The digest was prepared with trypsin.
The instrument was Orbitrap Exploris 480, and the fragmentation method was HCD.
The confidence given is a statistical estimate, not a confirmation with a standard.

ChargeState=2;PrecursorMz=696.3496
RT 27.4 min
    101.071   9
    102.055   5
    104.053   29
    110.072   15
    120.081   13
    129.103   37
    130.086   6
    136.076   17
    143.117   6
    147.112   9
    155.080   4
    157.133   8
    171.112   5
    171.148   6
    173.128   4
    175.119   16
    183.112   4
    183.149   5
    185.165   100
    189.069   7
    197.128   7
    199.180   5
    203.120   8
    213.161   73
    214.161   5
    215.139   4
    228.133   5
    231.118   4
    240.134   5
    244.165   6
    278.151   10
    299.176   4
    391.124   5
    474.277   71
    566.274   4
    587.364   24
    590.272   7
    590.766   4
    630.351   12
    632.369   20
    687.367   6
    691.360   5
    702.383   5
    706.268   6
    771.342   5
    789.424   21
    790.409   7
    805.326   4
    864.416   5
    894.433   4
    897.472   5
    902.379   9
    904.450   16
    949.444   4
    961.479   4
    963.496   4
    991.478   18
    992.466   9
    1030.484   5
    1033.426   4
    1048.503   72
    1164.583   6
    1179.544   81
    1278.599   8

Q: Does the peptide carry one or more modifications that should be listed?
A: No, nothing to report.

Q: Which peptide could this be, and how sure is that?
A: IVMGSDSDLPVMK (confidence 99%)

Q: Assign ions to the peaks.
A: 185.165 a2 | 1179.544 y11 | 213.161 b2 | 1048.503 y10 | 474.277 y4 | 129.103 y1-18 | 104.053 imm. M | 587.364 y5 | 789.424 y7 | 991.478 y9 | 904.450 y8 | 278.151 y2 | 147.112 y1 | 1278.599 y12 | 203.120 internal-VM-28 | 590.272 y11^2+ | 189.069 internal-MG | 197.128 internal-PV | 130.086 y1-17 | 1030.484 y10-18 | 702.383 y6 | 231.118 internal-VM | 805.326 b8

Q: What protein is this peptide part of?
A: N5-carboxyaminoimidazole ribonucleotide mutase (purE, A0A6N7IWD3, Desulfofundulus thermobenzoicus), residues 8 to 20 (shared; other genes: 1).

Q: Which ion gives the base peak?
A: The ion observed at m/z 185.165 is a2. It represents the first 2 residues (IV), charge 1+, minus CO.

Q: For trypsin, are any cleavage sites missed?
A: No.

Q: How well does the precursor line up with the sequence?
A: theoretical_mz=696.3491; error=+0.7 ppm.